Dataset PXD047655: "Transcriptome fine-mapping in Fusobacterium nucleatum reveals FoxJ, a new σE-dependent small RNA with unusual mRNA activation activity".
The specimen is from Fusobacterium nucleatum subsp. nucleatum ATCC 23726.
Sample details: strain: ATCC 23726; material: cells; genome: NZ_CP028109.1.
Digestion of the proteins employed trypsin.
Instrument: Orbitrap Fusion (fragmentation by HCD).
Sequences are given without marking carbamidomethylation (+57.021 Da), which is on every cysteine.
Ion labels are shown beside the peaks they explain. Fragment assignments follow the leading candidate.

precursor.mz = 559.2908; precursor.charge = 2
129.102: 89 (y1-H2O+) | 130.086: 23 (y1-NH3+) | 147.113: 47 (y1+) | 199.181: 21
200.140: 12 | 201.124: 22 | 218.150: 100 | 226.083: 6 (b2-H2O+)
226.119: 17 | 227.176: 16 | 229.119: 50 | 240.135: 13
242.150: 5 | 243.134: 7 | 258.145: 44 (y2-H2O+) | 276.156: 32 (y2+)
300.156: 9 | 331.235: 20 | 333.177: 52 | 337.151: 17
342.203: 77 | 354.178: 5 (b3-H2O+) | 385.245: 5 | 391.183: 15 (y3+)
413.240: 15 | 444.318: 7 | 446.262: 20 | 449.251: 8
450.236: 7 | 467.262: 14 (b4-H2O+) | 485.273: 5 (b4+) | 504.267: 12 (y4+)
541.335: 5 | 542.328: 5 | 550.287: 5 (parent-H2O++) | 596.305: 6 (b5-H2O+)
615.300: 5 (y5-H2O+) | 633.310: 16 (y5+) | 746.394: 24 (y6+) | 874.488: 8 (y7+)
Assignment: ENKLEIDEK
Estimated probability: 0.99
Formula: C47H80N12O19 | Precursor mass error: +0.7 ppm | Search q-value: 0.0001 | Observed mass: 1116.567 Da